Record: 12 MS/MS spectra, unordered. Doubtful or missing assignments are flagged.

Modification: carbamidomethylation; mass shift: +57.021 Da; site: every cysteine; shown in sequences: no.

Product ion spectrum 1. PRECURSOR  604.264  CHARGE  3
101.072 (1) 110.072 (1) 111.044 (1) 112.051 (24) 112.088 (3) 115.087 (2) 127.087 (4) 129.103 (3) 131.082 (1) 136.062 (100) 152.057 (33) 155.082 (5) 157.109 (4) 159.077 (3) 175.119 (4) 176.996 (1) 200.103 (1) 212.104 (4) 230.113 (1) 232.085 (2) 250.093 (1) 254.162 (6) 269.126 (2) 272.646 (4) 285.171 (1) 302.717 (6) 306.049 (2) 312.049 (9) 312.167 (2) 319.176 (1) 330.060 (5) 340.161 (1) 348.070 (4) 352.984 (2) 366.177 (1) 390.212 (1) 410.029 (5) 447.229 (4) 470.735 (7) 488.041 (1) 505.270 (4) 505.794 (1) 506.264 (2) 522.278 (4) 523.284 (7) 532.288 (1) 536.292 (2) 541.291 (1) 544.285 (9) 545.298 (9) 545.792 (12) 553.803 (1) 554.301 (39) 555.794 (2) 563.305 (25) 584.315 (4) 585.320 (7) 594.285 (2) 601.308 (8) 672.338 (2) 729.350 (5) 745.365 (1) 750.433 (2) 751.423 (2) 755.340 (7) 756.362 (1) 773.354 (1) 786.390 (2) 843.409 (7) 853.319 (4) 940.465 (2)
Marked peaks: no assignments
Hits: no peptide assigned

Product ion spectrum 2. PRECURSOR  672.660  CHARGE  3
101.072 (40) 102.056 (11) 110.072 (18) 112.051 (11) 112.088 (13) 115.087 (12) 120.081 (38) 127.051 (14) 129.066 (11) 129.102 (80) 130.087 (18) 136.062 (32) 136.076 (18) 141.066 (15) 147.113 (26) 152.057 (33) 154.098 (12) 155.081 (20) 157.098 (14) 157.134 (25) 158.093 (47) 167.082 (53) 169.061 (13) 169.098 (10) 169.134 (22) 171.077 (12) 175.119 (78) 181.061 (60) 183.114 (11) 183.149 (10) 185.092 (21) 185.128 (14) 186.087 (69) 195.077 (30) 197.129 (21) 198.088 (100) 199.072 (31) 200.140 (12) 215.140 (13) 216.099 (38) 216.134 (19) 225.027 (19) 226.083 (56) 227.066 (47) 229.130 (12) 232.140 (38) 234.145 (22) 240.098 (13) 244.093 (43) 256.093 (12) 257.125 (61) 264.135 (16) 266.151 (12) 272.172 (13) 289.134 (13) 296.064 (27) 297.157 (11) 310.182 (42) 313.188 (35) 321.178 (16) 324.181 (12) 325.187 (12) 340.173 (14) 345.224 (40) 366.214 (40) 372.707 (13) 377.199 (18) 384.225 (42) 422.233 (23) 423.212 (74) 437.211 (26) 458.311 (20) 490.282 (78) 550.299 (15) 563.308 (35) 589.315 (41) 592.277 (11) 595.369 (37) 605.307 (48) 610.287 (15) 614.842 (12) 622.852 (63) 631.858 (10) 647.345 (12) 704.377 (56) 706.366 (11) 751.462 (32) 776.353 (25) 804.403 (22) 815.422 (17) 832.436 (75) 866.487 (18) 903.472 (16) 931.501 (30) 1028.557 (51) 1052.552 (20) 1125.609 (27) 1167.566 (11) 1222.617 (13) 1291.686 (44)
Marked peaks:
a1 101.072
imm. R-NH3 112.088
y1-NH3 158.093
y1 175.119
a2 216.099
b2-H2O 226.083
b2-NH3 227.066
b2 244.093
y2-NH3 289.134
int(PSK) 313.188
int(PVQ) 325.187
y3 377.199
int(PSKA) 384.225
int(PPVQ) 422.233
y4 490.282
y10²⁺ 563.308
y5 605.307
b6-NH3 610.287
y6 704.377
y7 832.436
y8 931.501
y9 1028.557
y10 1125.609
y12-H3PO4 1291.686
Hits:
#1 QDPSKAPS[Phospho]PPVQVDLAMR [confident]

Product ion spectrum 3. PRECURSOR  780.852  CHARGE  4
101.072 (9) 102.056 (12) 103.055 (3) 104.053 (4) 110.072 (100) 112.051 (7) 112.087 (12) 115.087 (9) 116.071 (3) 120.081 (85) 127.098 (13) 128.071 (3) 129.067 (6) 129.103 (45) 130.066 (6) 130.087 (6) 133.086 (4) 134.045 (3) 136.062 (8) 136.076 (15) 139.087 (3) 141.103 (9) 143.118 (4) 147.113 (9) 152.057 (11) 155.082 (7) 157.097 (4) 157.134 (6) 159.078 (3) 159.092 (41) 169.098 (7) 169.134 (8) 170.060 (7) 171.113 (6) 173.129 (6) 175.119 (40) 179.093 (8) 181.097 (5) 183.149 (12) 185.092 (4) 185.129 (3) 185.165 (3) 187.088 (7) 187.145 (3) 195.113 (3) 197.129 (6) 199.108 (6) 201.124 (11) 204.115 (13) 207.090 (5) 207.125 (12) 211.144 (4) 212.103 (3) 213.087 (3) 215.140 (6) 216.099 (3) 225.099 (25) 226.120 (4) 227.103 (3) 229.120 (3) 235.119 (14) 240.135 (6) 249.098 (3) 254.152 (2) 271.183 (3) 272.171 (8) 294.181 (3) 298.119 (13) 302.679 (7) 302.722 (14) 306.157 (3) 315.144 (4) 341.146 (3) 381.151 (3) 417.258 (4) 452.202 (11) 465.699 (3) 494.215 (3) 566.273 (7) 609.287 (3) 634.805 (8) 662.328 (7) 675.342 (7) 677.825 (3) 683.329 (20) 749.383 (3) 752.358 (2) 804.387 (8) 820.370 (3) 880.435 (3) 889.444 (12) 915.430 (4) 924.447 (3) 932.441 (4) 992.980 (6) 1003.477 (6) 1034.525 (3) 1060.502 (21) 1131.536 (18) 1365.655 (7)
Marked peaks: no assignments
Hits: unidentified

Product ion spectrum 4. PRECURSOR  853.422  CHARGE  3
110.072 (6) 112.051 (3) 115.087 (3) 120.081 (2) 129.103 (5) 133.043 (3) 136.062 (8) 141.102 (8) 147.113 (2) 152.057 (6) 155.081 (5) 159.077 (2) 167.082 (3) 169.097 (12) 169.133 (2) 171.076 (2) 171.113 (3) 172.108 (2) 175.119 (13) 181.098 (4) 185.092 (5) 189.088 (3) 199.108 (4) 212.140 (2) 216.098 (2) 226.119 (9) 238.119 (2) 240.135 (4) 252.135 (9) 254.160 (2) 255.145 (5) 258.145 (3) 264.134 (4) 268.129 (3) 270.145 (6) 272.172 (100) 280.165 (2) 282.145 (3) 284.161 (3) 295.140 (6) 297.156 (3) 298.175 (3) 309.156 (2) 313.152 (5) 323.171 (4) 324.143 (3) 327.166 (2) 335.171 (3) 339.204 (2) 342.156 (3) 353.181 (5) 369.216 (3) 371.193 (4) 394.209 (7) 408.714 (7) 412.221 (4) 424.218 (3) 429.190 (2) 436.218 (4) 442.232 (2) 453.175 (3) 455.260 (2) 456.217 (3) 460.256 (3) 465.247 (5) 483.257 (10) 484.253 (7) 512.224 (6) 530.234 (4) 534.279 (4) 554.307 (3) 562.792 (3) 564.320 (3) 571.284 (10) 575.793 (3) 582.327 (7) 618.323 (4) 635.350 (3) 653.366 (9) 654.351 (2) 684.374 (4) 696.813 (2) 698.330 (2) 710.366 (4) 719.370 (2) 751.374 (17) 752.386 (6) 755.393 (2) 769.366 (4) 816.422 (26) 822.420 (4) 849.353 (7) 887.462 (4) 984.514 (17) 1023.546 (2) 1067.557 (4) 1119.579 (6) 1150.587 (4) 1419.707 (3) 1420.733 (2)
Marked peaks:
int(AP-CO) 141.102
b2 155.081
int(AS) 159.077
int(AP) 169.097
int(TS-H2O) 171.076
int(VA) 171.113
y1 175.119
int(PT-H2O) 181.098
int(TS) 189.088
int(PT) 199.108
int(GAS) 216.098
b3 226.119
int(APA) 240.135
int(APT-H2O) 252.135
y2-H2O 254.160
y2-NH3 255.145
int(ASV) 258.145
int(APT) 270.145
y2 272.172
b4-H2O 295.140
b4 313.152
int(AVAP) 339.204
int(VAPT) 369.216
int(APTT) 371.193
b5-H2O 394.209
y8²⁺ 408.714
b5 412.221
a6 455.260
y4 460.256
b6-H2O 465.247
b6 483.257
y10-NH3²⁺ 484.253
y11-H3PO4²⁺ 534.279
b7-H2O 564.320
b7 582.327
y6 618.323
b8-H2O 635.350
b8 653.366
y7 719.370
y8 816.422
y9 887.462
y10 984.514
b12 1023.546
y11-H3PO4 1067.557
Hits:
#1 PGASVAVAPTTAPATTT[Phospho]PAPTSASTPR [probable]
#2 PGASVAVAPTTAPATT[Phospho]TPAPTSASTPR [unlikely]
Too few site-determining ions to place the modification firmly.

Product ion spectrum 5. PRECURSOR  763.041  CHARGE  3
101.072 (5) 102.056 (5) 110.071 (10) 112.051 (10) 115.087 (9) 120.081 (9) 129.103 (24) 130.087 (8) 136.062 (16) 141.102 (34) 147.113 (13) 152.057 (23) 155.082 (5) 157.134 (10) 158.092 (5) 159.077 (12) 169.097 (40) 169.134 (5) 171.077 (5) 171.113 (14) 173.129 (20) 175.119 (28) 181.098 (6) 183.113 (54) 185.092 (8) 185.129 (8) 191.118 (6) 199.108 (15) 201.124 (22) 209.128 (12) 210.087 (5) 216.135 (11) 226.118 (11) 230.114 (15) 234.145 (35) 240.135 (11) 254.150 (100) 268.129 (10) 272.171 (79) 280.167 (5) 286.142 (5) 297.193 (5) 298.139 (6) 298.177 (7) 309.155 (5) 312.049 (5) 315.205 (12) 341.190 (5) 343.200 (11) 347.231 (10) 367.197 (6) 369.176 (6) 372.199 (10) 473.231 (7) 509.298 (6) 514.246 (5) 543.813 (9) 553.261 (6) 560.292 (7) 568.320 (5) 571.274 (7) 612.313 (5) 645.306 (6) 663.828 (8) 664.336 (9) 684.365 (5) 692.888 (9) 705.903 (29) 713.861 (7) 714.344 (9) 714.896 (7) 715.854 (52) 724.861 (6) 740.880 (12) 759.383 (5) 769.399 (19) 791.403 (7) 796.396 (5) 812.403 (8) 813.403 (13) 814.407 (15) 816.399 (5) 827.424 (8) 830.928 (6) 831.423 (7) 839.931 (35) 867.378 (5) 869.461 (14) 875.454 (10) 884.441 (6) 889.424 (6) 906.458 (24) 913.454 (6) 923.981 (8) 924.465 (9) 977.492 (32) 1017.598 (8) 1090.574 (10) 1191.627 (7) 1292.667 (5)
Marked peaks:
imm. H 110.071
int(AP-CO) 141.102
int(IA-CO) 157.134
y1-NH3 158.092
int(SA) 159.077
int(AP) 169.097
int(PT-CO) 171.113
a2 173.129
y1 175.119
int(PT-H2O) 181.098
b2-H2O 183.113
int(IA) 185.129
int(PT) 199.108
b2 201.124
int(SAA) 230.114
int(AAP) 240.135
b3-H2O 254.150
int(PTS-H2O) 268.129
int(PTS) 286.142
a4 315.205
y3-H3PO4 341.190
b4 343.200
int(PAPT) 367.197
y5-H3PO4 568.320
y11²⁺ 645.306
y14-H3PO4²⁺ 740.880
y7-H3PO4 769.399
y15-H3PO4²⁺ 791.403
y16-H3PO4²⁺ 839.931
y7 867.378
y17-H3PO4²⁺ 875.454
y8-H3PO4 906.458
y18-H3PO4²⁺ 923.981
y9-H3PO4 977.492
y10-H3PO4 1090.574
y11-H3PO4 1191.627
y12-H3PO4 1292.667
Hits:
#1 LSAAPAPTSTTTIAHSNNIS[Phospho]PR [confident]

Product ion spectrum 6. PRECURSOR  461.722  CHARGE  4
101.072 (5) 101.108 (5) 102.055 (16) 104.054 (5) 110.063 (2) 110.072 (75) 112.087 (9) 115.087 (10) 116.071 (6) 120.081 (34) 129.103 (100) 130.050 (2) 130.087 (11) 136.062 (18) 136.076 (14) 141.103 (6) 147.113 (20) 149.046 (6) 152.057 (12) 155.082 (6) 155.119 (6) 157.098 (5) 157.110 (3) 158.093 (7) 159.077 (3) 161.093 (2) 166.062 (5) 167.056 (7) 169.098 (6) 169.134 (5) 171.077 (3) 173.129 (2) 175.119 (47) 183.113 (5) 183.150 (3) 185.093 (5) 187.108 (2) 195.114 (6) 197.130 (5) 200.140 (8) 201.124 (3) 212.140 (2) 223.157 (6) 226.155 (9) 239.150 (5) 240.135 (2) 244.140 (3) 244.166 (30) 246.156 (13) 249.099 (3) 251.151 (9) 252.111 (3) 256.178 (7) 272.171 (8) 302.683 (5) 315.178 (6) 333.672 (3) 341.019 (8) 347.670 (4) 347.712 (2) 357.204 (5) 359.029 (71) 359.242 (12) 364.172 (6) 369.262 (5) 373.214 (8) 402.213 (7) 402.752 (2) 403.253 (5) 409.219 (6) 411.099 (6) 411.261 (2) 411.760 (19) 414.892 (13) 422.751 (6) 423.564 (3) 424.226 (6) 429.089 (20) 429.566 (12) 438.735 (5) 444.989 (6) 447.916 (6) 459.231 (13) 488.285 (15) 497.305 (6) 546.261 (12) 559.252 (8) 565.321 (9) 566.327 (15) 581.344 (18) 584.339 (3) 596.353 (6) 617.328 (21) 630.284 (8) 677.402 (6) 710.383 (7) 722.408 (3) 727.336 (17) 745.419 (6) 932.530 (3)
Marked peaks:
imm. Q 101.072
a1 101.108
imm. E 102.055
imm. M 104.054
imm. R-NH3 112.087
y1-H2O 157.110
y1-NH3 158.093
y1 175.119
b2-NH3 183.113
b2 200.140
y2 246.156
y3 359.242
y6²⁺ 373.214
y7²⁺ 438.735
y4 488.285
y5 617.328
y6 745.419
Hits:
#1 KATKES[Phospho]QDMKEELAR [likely]
#2 KAT[Phospho]KESQDMKEELAR [unlikely]
Too few site-determining ions to place the modification firmly.

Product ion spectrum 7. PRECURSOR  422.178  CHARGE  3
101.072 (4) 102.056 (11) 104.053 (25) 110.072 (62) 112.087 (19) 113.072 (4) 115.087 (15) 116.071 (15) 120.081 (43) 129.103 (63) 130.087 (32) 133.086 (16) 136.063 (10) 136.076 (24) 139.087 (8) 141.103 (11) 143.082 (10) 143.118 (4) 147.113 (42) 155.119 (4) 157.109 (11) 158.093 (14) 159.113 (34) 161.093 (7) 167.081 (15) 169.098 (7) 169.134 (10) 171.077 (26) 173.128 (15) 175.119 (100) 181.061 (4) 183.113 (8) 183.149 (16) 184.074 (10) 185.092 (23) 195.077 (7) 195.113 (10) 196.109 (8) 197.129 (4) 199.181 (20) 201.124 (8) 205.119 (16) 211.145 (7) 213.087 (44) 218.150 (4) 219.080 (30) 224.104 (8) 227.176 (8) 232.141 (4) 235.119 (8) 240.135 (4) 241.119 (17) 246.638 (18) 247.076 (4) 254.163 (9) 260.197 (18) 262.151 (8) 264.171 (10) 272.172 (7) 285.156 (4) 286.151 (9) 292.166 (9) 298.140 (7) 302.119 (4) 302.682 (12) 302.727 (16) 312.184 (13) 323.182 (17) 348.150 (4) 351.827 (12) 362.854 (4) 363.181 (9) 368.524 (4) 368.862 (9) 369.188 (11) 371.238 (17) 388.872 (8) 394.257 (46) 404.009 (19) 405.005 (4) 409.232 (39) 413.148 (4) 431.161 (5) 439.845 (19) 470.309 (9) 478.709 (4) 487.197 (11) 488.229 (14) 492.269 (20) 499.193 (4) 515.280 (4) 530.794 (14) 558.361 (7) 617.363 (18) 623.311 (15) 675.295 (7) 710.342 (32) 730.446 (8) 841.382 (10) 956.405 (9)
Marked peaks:
imm. M 104.053
imm. H 110.072
imm. R-NH3 112.087
y1-H2O 157.109
y1-NH3 158.093
y1 175.119
a2 183.149
y3²⁺ 205.119
b2 211.145
y4-H3PO4²⁺ 246.638
y2 312.184
y3 409.232
int(PDMS) 431.161
y8-H3PO4²⁺ 478.709
y4-H3PO4 492.269
y5-H3PO4 623.311
b6 675.295
y6-H3PO4 710.342
y7-H3PO4 841.382
y8-H3PO4 956.405
Hits:
#1 LPDMSMT[Phospho]PHR [confident]

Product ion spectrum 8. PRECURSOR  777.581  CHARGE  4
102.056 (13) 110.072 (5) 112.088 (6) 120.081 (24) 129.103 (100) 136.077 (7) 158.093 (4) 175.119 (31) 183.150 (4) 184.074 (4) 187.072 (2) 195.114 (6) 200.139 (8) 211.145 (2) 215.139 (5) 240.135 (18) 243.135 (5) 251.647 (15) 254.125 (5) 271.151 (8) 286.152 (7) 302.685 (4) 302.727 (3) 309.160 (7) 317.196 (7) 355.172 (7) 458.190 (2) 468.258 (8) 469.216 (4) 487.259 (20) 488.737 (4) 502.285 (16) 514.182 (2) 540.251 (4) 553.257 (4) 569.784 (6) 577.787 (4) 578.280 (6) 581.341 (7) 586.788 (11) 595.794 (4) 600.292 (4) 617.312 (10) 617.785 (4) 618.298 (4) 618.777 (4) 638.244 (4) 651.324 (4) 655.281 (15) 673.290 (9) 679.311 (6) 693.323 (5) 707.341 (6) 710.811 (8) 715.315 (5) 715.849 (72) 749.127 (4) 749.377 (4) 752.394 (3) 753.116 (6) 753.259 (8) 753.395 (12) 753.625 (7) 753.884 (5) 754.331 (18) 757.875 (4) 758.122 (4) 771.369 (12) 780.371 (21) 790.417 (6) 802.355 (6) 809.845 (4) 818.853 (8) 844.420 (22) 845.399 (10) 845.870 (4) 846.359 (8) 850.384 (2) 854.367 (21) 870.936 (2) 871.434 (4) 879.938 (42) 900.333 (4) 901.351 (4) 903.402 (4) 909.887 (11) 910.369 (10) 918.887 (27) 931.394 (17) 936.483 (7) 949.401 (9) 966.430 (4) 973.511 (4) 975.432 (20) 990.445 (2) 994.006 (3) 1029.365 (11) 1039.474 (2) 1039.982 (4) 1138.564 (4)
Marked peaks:
imm. E 102.056
imm. R-NH3 112.088
imm. F 120.081
b2²⁺ 136.077
y1-NH3 158.093
y1 175.119
int(AD) 187.072
y4-NH3²⁺ 243.135
y4²⁺ 251.647
b2-NH3 254.125
b2 271.151
y5²⁺ 309.160
b4-H3PO4 469.216
y8²⁺ 488.737
y4 502.285
b5-H3PO4 540.251
y9²⁺ 553.257
b10-H3PO4²⁺ 586.788
y5-NH3 600.292
y5 617.312
y10²⁺ 617.785
b6-H3PO4 655.281
y11-H2O²⁺ 673.290
y18³⁺ 693.323
y12²⁺ 710.811
y6-NH3 715.315
b6 753.259
y13²⁺ 754.331
b7-H3PO4 802.355
y14-H2O²⁺ 809.845
y14²⁺ 818.853
y7-NH3 846.359
y15²⁺ 854.367
b7 900.333
b7+i 901.351
y16-H2O²⁺ 909.887
y16-NH3²⁺ 910.369
y16²⁺ 918.887
b8-H3PO4 931.394
y17-H2O²⁺ 966.430
y17²⁺ 975.432
b8 1029.365
y18²⁺ 1039.474
y18²⁺+i 1039.982
Hits:
#1 NRS[Phospho]EADFEKLEAESGEEEIMDDNGRR picked at isotope +1 [confident]

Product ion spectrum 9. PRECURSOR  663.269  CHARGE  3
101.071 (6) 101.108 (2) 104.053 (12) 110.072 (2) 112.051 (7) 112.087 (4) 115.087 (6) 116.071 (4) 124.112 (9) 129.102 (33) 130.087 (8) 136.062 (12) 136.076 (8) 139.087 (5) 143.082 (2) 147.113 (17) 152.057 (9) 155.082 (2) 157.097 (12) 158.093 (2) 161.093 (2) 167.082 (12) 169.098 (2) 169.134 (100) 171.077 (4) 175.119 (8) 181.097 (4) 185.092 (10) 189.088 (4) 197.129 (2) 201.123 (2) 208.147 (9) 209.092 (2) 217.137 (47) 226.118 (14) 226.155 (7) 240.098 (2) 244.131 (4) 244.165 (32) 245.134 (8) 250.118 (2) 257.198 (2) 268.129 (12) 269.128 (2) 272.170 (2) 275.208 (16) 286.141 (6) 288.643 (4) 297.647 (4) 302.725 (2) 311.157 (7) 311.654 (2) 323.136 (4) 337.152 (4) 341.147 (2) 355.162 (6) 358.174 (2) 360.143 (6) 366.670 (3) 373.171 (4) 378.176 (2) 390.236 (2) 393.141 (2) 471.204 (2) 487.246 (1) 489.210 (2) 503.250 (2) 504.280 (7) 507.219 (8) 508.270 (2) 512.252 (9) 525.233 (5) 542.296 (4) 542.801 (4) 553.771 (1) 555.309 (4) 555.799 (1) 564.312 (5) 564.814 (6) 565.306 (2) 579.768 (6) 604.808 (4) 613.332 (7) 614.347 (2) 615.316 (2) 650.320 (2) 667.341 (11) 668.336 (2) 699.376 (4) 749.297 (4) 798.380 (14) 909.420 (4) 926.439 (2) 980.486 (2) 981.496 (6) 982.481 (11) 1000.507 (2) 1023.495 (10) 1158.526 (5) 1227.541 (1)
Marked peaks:
imm. Q 101.071
imm. K 101.108
imm. M 104.053
y1-H2O 129.102
y1-NH3 130.087
imm. Y 136.076
y1 147.113
a2 217.137
y4-NH3²⁺ 244.131
b2 245.134
y2-H2O 257.198
y2 275.208
int(NDK) 358.174
y3 390.236
int(YND) 393.141
y4-NH3 487.246
y8-H2O²⁺ 503.250
y4 504.280
y8²⁺ 512.252
y9-H3PO4²⁺ 553.771
y5-NH3 650.320
y5 667.341
y5+i 668.336
int(PQMYND) 749.297
y6 798.380
y7-NH3 909.420
y7 926.439
y8 1023.495
Hits:
#1 LMPS[Phospho]TSST[Phospho]PQMYNDKK [unlikely]
#2 LMPSTSS[Phospho]T[Phospho]PQMYNDKK [unlikely]
#3 LMPSTS[Phospho]ST[Phospho]PQMYNDKK [unlikely]
#4 LMPST[Phospho]SST[Phospho]PQMYNDKK [unlikely]
Too few site-determining ions to place the modification firmly.

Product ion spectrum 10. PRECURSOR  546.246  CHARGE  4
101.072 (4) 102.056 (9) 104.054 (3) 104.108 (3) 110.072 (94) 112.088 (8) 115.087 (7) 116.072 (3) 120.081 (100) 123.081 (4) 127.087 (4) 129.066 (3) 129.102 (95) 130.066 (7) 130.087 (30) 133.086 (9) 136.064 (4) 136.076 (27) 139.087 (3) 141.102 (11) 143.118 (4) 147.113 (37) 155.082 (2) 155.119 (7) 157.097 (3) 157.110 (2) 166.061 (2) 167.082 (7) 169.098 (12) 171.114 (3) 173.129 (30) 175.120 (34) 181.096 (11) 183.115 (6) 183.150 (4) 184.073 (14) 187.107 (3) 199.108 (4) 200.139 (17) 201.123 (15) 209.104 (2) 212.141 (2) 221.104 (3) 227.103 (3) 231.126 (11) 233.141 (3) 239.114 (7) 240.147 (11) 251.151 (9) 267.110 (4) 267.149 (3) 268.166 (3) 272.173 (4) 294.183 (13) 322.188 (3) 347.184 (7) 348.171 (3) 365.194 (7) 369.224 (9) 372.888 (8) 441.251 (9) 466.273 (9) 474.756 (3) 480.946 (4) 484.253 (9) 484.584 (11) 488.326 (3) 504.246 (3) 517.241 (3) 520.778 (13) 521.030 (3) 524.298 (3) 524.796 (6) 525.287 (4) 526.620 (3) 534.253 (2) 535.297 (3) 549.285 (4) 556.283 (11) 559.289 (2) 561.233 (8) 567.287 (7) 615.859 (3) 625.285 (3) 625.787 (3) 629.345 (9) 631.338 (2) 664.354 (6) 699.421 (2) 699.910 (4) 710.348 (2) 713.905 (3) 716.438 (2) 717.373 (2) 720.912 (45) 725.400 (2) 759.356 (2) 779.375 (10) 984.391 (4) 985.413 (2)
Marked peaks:
imm. E 102.056
imm. H 110.072
imm. F 120.081
y1-H2O 129.102
y1-NH3 130.087
y1 147.113
a2 200.139
int(PAV) 268.166
y2 294.183
b3-H2O 347.184
b3-NH3 348.171
b3 365.194
y3 441.251
b13³⁺ 504.246
b5-H2O 549.285
y4 556.283
y9-H3PO4²⁺ 561.233
b5 567.287
y10-H3PO4²⁺ 625.285
y10-H3PO4²⁺+i 625.787
b6 664.354
y12-H3PO4²⁺ 710.348
b7-H2O 717.373
y8-H3PO4 984.391
Hits:
#1 NLHTTPAVKHES[Phospho]DDDFFK picked at isotope +1 [confident]

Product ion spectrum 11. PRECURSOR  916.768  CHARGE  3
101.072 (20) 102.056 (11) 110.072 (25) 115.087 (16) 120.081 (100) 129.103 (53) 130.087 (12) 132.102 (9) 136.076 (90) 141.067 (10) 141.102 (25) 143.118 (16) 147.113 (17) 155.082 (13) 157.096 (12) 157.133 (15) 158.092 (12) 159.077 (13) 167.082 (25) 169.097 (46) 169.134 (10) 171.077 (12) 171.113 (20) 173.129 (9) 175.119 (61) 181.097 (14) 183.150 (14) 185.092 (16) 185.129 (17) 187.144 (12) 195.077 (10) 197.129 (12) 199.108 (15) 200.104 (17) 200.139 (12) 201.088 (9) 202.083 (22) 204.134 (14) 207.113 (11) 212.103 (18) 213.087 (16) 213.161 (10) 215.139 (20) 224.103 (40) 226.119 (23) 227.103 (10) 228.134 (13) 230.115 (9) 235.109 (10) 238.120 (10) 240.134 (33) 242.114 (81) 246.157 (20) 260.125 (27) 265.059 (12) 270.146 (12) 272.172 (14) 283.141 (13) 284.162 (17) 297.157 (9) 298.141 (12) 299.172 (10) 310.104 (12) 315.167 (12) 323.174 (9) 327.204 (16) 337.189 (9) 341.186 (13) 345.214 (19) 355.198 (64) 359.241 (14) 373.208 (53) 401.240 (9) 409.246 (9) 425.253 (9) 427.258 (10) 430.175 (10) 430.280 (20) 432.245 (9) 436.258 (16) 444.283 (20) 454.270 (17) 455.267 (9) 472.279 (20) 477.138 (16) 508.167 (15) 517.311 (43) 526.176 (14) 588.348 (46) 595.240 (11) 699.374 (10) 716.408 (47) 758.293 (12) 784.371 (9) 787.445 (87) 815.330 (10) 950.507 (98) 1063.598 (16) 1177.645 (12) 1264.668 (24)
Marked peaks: no assignments
Hits: no reliable match

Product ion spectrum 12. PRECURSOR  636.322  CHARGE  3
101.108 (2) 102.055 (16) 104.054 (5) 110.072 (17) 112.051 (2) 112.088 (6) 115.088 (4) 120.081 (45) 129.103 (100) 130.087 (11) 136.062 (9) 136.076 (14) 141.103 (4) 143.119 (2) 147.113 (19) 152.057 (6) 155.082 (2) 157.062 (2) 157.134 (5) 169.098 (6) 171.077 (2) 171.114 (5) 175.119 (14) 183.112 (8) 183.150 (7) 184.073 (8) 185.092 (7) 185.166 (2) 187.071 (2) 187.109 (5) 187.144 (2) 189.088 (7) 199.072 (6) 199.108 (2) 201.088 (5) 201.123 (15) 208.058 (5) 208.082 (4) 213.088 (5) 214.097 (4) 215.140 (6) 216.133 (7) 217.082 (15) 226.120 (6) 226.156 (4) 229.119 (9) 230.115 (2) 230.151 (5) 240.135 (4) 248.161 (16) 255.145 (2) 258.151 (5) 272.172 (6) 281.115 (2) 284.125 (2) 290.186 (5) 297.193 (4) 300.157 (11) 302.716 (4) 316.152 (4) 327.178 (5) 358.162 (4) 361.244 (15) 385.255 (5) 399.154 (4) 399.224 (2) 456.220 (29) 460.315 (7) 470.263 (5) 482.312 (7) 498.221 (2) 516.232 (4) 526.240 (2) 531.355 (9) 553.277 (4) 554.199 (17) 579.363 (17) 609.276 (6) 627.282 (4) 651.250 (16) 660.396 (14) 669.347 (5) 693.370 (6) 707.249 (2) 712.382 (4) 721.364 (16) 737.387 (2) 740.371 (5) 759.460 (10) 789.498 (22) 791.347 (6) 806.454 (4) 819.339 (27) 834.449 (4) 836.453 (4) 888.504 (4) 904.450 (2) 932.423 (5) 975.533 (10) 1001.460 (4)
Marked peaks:
imm. K 101.108
imm. E 102.055
imm. R-NH3 112.088
y1-H2O 129.103
y1-NH3 130.087
y1 147.113
y2-H2O 230.151
y2 248.161
int(VEA) 300.157
int(SEV) 316.152
b3-H3PO4 327.178
int(EVE) 358.162
y3 361.244
int(VEAV) 399.224
b4-H3PO4 456.220
y4 460.315
y5 531.355
b5-H3PO4 553.277
b4 554.199
b5 651.250
y6 660.396
b7-H3PO4 721.364
y7 759.460
a7 791.347
b7 819.339
b8-H3PO4 834.449
y8 888.504
b8 932.423
y9 975.533
Hits:
#1 RTS[Phospho]EPPALSEVEAVLTK [likely]
#2 RT[Phospho]SEPPALSEVEAVLTK [unlikely]
Too few site-determining ions to place the modification firmly.

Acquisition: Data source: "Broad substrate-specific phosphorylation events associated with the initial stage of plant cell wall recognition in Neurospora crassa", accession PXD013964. The sample derives from Neurospora crassa. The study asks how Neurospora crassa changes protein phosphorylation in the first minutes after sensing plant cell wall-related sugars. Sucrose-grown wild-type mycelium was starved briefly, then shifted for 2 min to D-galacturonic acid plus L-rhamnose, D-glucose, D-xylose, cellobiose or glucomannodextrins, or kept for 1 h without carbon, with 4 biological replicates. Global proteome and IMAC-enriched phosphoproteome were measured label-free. Measured on Q Exactive.